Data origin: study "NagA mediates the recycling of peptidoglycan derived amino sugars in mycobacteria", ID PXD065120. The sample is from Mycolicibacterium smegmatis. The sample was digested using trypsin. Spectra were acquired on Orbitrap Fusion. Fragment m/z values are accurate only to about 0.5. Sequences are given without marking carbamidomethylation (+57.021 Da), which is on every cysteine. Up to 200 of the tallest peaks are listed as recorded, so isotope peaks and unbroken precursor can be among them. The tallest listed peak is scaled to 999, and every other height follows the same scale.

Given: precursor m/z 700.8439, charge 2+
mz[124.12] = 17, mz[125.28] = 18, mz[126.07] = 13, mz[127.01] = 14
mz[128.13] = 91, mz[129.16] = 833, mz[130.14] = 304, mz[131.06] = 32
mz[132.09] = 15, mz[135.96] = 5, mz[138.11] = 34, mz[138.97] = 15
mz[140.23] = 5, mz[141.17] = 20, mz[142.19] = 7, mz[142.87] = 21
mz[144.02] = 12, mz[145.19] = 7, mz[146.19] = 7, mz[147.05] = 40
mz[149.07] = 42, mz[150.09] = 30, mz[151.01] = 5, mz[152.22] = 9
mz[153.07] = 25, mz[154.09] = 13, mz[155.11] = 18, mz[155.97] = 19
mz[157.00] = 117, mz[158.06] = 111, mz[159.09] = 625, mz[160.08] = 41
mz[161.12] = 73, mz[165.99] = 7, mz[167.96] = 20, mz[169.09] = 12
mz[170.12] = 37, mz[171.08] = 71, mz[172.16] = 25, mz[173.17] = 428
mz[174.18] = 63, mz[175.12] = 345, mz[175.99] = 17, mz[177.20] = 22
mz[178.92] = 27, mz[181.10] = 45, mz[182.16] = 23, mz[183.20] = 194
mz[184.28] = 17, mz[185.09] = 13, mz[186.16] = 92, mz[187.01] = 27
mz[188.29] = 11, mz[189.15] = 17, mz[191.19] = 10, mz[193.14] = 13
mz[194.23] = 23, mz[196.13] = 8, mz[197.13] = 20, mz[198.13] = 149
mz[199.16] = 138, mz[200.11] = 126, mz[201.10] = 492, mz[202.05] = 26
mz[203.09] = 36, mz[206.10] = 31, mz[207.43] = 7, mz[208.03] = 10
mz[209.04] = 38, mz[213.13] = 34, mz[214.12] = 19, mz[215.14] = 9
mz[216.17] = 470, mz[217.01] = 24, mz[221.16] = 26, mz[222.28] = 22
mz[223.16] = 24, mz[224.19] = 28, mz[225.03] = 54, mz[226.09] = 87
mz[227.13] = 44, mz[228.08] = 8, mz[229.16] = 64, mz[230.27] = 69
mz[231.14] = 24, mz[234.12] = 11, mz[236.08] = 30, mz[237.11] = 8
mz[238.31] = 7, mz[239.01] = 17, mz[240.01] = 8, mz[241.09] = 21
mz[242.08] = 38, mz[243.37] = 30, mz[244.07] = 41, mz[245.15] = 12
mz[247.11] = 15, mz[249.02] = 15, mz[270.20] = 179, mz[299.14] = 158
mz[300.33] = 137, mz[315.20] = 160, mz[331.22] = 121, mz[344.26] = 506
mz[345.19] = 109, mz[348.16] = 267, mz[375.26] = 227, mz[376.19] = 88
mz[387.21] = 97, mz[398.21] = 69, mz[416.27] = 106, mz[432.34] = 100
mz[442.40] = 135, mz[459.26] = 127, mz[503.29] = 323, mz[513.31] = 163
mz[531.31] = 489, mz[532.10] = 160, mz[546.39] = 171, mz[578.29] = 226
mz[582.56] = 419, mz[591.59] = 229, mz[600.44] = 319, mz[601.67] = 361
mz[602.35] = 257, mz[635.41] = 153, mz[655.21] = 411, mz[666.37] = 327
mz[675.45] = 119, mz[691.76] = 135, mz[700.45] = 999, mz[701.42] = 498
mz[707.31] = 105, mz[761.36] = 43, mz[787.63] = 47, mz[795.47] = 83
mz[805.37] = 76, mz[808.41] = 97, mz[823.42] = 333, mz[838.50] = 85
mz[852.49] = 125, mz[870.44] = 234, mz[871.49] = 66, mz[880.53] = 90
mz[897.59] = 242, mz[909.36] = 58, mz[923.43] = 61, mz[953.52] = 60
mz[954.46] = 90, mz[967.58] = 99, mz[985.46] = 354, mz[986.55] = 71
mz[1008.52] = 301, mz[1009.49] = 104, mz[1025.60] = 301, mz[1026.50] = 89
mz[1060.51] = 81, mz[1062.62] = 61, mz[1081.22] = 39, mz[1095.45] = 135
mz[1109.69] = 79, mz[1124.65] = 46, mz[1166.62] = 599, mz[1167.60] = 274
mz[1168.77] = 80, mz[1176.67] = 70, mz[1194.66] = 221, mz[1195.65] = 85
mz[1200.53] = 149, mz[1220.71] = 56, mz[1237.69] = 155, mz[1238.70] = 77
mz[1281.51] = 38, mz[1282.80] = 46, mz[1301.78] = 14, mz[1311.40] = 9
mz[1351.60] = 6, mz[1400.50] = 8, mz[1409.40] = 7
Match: YDTDVEFRVTR
Match probability: 90%
Modified residues: none
Chemical formula: C61H93N17O21
Monoisotopic mass: 1399.6732 Da
Precursor error: +0.0 ppm
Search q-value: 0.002
Taxon: Mycolicibacterium smegmatis
Precursor neutral mass: 1399.673 Da
Order not shown by the fragments: D2-F7, V9-T10
What each peak is: 531.31 y4 | 175.12 y1 | 1008.52 b8-18 | 870.44 b7 | 375.26 y3 | 513.31 y4-18 | 1237.69 y10 | 691.76 p-18^2 | 852.49 b7-18 | 1009.49 b8-18 iso1 | 1238.70 y10 iso1 | 871.49 b7 iso1